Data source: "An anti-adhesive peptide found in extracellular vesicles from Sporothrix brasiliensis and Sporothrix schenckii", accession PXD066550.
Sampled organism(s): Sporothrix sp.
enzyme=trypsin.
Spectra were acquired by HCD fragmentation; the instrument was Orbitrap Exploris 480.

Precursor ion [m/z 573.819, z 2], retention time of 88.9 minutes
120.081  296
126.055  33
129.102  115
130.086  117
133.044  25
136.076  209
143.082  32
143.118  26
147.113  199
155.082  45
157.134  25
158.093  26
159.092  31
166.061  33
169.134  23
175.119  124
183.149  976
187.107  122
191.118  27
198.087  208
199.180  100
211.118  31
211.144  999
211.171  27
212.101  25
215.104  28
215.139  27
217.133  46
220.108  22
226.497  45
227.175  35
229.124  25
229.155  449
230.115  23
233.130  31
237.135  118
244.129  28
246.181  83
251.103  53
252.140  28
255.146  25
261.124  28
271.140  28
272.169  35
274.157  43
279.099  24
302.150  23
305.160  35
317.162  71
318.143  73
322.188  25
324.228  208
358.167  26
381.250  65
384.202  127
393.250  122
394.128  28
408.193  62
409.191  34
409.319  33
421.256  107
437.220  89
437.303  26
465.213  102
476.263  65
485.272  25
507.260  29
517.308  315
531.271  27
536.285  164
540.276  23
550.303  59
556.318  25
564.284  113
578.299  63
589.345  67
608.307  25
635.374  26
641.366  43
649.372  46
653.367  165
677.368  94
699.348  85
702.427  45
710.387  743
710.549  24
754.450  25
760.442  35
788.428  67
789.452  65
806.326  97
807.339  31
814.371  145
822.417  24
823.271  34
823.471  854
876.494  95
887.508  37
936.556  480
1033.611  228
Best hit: [Carbamyl]-VQSSILGFPR
Confidence: fairly confident, 90%
Modifications: carbamylation on the N-terminus; Molecular formula: C51H83N15O15; Calculated mass: 1145.6193 Da; Matched intensity: 17%; Bond coverage: 8 of 9; Measured neutral mass: 1145.623 Da; Stretches of unproven order: G7-F8
Ion assignments: 120.081 = F immonium; 143.082 = b1; 158.093 = y1-NH3; 175.119 = y1; 255.146 = y2-NH3; 271.140 = b2; 272.169 = y2; 358.167 = b3; 476.263 = y4; 540.276 = b5-H2O; 589.345 = y5; 653.367 = b6-H2O; 702.427 = y6; 710.387 = b7-H2O; 789.452 = y7; 876.494 = y8